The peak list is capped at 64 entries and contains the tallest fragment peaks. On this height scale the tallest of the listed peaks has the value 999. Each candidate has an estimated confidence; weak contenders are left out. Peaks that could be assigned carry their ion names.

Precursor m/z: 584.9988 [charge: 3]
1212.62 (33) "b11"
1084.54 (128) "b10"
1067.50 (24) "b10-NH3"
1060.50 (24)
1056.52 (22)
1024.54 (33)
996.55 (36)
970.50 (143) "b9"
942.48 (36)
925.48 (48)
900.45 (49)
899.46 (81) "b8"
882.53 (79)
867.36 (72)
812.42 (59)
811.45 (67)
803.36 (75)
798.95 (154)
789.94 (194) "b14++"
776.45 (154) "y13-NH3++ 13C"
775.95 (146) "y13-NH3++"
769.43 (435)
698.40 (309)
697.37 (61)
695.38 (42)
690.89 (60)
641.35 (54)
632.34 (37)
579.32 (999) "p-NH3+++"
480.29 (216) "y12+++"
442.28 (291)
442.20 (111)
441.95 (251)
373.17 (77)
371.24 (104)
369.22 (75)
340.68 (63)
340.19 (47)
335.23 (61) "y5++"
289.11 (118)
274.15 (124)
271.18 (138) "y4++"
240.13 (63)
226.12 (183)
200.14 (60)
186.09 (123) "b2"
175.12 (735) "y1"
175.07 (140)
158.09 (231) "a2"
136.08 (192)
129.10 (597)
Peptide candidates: {"NAEDRLSLANKPLRR": "good"}
Formula: C73H129N27O23 | Calculated monoisotopic mass: 1751.9755 Da | Error: -0.5 ppm | Cleavages seen: 7 of 14 | Source protein: Lysine-specific demethylase 2B (Kdm2b, Q6P1G2) | Protein's organism: Mus musculus | Precursor neutral mass: 1751.975 Da
Probable co-eluting peptide: SSNLAQQAPVR/2 at m/z 585.81, with 175.07: b2 | 289.11: b3 | 371.24: y3 | 698.40: y6 | 769.43: y7

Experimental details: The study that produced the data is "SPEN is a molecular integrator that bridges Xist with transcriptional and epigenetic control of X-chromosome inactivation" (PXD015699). Source organism: Mus musculus. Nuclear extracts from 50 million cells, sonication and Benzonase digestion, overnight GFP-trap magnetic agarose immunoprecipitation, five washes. Conditions of this sample: material: nuclear extract; extract: GFP-trap immunoprecipitate. Cleaved with trypsin. For these measurements the instrument was Q Exactive HF-X and fragmentation was done by HCD.